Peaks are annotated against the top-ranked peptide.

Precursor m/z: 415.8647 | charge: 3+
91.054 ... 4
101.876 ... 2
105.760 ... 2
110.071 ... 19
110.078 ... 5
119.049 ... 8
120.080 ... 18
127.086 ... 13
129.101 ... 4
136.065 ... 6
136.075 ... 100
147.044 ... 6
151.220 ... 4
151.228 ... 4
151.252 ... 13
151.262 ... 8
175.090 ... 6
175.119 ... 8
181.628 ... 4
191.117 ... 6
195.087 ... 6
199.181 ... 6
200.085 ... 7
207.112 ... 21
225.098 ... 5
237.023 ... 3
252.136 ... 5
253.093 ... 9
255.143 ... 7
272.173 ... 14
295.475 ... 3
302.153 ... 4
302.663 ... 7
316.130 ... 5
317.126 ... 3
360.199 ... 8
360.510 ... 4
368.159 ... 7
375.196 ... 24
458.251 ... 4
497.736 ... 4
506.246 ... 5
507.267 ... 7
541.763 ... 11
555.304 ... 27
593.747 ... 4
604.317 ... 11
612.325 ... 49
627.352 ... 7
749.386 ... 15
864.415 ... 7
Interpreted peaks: y1 at 175.119, y2 at 272.173, y3 at 458.251, y4 at 555.304, y5 at 612.325, y6 at 749.386, y6^2+ at 375.196, y7 at 864.415, y8^2+ at 506.246, y9^2+ at 541.763, y2-NH3 at 255.143, y8-NH3^2+ at 497.736, a2 at 207.112, internal HG at 195.087, internal DH-CO at 225.098, internal DH at 253.093, H immonium at 110.071, F immonium at 120.080, Y immonium at 136.075
Proposed sequence: YAFDHGPWPR
Match probability: 0.99
PTMs: none; Matched intensity: 66%; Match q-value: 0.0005

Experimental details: The sample analysed here came from Arabidopsis thaliana. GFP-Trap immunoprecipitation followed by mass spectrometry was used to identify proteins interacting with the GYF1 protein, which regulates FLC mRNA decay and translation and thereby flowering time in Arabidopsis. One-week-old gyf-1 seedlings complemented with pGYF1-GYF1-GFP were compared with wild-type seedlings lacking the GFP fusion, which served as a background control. Sample conditions: material: seedlings; time: 1 week old; genotype: gyf-1 complemented with pGYF1-GYF1-GFP; treatment: GFP-Trap pull-down; extract: GFP-Trap immunoprecipitate, on-bead digest. Digestion protease: trypsin. Instrument: Orbitrap Eclipse; fragmentation: HCD.